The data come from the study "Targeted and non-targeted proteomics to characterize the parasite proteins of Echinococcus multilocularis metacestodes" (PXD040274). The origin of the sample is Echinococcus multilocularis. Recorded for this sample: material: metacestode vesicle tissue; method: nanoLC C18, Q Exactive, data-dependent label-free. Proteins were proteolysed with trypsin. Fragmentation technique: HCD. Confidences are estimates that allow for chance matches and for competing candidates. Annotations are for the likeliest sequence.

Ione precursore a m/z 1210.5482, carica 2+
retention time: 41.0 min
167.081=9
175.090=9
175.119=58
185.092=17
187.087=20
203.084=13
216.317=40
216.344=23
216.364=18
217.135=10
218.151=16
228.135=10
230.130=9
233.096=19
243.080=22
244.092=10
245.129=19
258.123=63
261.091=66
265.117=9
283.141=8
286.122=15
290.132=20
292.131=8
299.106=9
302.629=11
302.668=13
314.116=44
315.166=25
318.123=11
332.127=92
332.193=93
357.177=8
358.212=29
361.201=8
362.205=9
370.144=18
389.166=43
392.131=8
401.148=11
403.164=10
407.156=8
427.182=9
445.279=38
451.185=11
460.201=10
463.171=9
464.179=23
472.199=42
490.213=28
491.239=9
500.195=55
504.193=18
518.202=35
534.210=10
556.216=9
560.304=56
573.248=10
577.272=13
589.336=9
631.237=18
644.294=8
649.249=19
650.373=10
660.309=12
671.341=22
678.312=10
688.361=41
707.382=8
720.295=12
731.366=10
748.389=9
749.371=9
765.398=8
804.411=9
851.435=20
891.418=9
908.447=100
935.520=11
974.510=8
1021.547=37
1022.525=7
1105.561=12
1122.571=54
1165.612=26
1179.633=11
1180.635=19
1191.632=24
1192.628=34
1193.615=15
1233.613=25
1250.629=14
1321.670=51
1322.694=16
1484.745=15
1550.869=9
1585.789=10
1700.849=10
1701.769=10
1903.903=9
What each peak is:
ion	m/z
int(MA-28)	175.09
int(MA)	203.08
y2	218.15
int(IN)	228.14
int(AW-28)	230.13
a2	233.10
b2-18	243.08
int(QD)	244.09
int(AW)	258.12
b2	261.09
int(TY)	265.12
int(YQ)	292.13
b3-18	314.12
y3-17	315.17
b3	332.13
y3	332.19
int(QDI)	357.18
int(MAW)	389.17
int(YQD)	407.16
y4	445.28
int(ADTY)	451.19
int(AWMA)	460.20
int(GYQD)	464.18
a4	490.21
b4-18	500.20
int(WMAD)	504.19
b4	518.20
y5	560.30
b5-18	631.24
b5	649.25
y6-17	671.34
y6	688.36
b6	720.30
y7	851.44
y8-17	891.42
y8	908.45
y9	1021.55
y10-17	1105.56
y10	1122.57
y11-17	1233.61
y11	1250.63
y12	1321.67
y13	1484.75
y14	1585.79
Peptide matches:
1. EMAWMADTYAQTLGYQDINAK (very strong)
PTMs: none
Molecular formula: C106H158N26O35S2
Calculated monoisotopic mass: 2419.0824 Da
Precursor error: -0.2 ppm
Explained intensity: 61%
Bonds covered: 18 of 20
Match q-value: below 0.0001
Precursor neutral mass: 2419.082 Da
Order not fixed by the main ion series: E1-M2, A20-K21